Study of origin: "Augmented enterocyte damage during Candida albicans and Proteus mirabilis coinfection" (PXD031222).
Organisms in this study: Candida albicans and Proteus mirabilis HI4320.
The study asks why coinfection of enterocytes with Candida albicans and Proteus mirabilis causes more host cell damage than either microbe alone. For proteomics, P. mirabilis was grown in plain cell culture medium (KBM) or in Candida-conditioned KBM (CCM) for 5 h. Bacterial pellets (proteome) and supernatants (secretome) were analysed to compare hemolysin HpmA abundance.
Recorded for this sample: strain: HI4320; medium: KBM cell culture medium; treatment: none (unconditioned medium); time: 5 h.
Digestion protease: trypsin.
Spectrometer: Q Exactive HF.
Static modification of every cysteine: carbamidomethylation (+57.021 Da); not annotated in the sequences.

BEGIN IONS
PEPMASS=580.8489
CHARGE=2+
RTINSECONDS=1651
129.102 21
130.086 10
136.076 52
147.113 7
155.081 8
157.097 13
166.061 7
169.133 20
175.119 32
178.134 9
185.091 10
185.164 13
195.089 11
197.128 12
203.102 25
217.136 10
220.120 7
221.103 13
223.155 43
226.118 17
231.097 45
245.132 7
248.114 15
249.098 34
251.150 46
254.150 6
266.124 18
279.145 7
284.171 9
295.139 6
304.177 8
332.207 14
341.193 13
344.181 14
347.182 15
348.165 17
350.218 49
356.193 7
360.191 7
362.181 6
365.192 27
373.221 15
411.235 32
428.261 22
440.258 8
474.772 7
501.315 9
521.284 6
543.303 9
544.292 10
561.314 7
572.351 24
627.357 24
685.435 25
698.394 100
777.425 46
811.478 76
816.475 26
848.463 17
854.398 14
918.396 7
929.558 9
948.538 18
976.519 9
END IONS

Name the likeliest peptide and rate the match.
VIHLAAQPGVR (prob. 99%)

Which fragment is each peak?
175.119 [y1], 185.164 [a2], 254.150 [internal-PGV], 332.207 [b3-H2O], 350.218 [b3], 411.235 [y4-NH3], 428.261 [y4], 474.772 [y9++], 627.357 [y6], 698.394 [y7], 811.478 [y8], 948.538 [y9]
Probable second peptide in the scan: TEIMLAKPTR, charge 2, m/z 580.33; its peaks: 231.097 [b2], 344.181 [b3], 373.221 [y3], 501.315 [y4], 572.351 [y5], 685.435 [y6], 816.475 [y7], 929.558 [y8]